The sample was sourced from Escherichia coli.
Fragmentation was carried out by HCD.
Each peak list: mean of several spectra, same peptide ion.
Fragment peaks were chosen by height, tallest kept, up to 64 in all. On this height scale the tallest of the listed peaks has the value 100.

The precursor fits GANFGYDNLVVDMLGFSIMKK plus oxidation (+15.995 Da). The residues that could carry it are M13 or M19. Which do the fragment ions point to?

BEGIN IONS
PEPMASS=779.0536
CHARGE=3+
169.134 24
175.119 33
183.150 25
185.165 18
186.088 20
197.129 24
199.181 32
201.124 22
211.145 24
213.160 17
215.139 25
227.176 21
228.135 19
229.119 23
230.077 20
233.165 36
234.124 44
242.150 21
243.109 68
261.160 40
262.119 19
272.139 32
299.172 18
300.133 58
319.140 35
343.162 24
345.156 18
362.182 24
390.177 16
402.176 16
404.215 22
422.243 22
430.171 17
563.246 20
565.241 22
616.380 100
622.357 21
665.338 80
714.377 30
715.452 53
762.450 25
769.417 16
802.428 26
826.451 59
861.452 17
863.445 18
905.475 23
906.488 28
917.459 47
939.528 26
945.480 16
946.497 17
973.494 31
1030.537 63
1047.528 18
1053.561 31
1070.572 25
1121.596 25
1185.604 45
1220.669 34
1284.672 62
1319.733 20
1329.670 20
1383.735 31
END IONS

y3+ at 422.243, y7+ at 826.451 and y8+ at 939.528 will fit M19 but will not fit M13. The modified site is M19, giving GANFGYDNLVVDMLGFSIM(+15.99)KK.

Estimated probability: 0.99
Ion assignments:
b3+ 243.109
int NFG 319.140
int DNL 343.162
a4+ 362.182
b4+ 390.177
y3+ 422.243
b5-NH3+ 430.171
y5+ 622.357
y7-CH4SO+ 762.450
y6+ 769.417
y7+ 826.451
y15++ 863.445
y8+ 939.528
y17++ 973.494
y9-NH3+ 1053.561
y9+ 1070.572
y10-CH4SO+ 1121.596
y10+ 1185.604
y11-CH4SO+ 1220.669
y11+ 1284.672
y12-CH4SO+ 1319.733
y12+ 1383.735